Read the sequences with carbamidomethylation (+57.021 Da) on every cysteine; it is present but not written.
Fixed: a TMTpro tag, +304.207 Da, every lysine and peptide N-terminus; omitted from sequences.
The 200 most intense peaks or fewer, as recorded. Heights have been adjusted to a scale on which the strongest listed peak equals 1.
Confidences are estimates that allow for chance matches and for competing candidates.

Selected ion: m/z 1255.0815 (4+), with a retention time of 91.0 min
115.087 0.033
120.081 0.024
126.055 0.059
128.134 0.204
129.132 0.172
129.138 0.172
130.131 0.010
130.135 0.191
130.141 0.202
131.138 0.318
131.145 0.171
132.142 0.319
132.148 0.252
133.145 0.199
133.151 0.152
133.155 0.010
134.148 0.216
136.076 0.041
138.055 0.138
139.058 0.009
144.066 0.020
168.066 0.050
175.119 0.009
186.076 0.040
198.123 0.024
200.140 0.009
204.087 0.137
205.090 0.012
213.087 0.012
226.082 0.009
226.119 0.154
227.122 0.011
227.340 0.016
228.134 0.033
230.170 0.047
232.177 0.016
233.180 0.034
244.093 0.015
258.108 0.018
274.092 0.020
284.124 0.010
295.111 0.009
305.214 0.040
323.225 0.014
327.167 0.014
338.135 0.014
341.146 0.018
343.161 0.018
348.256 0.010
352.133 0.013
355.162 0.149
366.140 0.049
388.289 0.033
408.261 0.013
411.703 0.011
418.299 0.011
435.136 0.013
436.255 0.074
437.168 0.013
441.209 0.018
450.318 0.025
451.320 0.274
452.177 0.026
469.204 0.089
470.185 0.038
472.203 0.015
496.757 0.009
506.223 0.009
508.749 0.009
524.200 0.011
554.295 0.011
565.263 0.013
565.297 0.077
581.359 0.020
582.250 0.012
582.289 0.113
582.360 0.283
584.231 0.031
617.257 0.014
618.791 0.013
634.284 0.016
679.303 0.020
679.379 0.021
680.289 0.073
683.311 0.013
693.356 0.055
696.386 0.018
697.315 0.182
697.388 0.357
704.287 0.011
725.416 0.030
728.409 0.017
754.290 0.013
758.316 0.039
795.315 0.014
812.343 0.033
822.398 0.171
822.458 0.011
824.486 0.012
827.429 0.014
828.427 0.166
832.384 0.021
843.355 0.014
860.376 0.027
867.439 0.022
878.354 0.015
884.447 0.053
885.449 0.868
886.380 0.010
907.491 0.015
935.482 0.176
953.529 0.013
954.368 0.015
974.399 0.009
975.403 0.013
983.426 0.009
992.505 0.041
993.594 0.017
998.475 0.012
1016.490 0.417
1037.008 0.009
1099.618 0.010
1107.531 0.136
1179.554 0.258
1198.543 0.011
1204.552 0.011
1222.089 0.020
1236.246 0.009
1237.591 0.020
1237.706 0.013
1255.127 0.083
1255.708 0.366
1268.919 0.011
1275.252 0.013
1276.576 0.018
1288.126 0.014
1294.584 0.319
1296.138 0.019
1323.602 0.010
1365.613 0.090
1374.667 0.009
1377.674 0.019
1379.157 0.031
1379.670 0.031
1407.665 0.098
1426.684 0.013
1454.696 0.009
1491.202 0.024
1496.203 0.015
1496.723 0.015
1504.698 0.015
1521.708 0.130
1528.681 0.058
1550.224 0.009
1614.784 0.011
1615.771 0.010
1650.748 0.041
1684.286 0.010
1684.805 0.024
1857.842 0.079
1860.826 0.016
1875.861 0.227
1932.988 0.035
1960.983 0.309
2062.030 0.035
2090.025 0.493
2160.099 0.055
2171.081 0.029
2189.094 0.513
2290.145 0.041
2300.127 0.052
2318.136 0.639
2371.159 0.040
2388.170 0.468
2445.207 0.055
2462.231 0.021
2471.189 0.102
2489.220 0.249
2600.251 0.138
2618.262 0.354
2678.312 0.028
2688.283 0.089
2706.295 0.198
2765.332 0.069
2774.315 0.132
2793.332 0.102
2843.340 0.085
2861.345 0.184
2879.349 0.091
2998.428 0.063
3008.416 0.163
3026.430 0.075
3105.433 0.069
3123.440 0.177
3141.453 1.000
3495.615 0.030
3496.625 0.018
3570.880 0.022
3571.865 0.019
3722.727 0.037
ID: MEQELGDEEYKEVEATESSSFDPQENLDYMGMDMK (prob. 0.99)
PTMs: only the fixed ones
Explained intensity: 65%
Bonds covered: 27 of 34
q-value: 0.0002
Source protein: SMCR8-C9orf72 complex subunit (Smcr8, D3ZJR6)
Order taken from the database: A15-S18, S20-D22, P23-Q24
Peak annotations:
451.320  y1
582.360  y2
697.388  y3
828.427  y4
885.449  y5
1016.490  y6
508.749  y6^2
1179.554  y7
1294.584  y8
1407.665  y9
1521.708  y10
1650.748  y11
1875.861  y13
436.255  b1
565.297  b2
693.356  b3
822.398  b4
935.482  b5
992.505  b6
1107.531  b7
1365.613  b9
1528.681  b10
1960.983  b11
2090.025  b12
2189.094  b13
2318.136  b14
2706.295  b18
2793.332  b19
1684.286  b24^2
679.379  y3-H2O
867.439  y5-H2O
998.475  y6-H2O
1276.576  y8-H2O
1857.842  y13-H2O
1037.008  b12-NH3^2
2171.081  b13-H2O
2300.127  b14-H2O
2371.159  b15-H2O
2688.283  b18-H2O
408.261  a1
907.491  a5
1932.988  a11
2062.030  a12
2290.145  a14
2678.312  a18
2765.332  a19
198.123  int. PQ-CO
200.140  int. NL-CO
213.087  int. DP
226.082  int. EN-H2O
226.119  int. PQ
228.134  int. NL
244.093  int. EN
258.108  int. EQ
295.111  int. YM
341.146  int. DPQ
343.161  int. NLD
352.133  int. YMG
355.162  int. PQE
435.136  int. MGMD
437.168  int. SSFD
469.204  int. PQEN
470.185  int. DPQE
472.203  int. ENLD
506.223  int. NLDY
582.289  int. PQENL
697.315  int. PQENLD
725.416  int. EYK
824.486  int. YKEV
120.081  immonium F
136.076  immonium Y
305.214  whole tag
128.134  reporter
129.132  reporter
129.138  reporter
130.131  reporter
130.135  reporter
130.141  reporter
131.138  reporter
131.145  reporter
132.142  reporter
132.148  reporter
133.145  reporter
133.151  reporter
133.155  reporter
134.148  reporter
227.122  int. PQ+i

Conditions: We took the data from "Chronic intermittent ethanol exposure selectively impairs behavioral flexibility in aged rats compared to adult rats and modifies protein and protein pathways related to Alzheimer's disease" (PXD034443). The sample was obtained from Rattus norvegicus. Sample details: material: hippocampus; time: aged (70 weeks old at start); tmt mix: ethanol gavage and water gavage rats; fraction: 10. Enzyme: trypsin. The mass spectrometer used for acquisition was Q Exactive HF.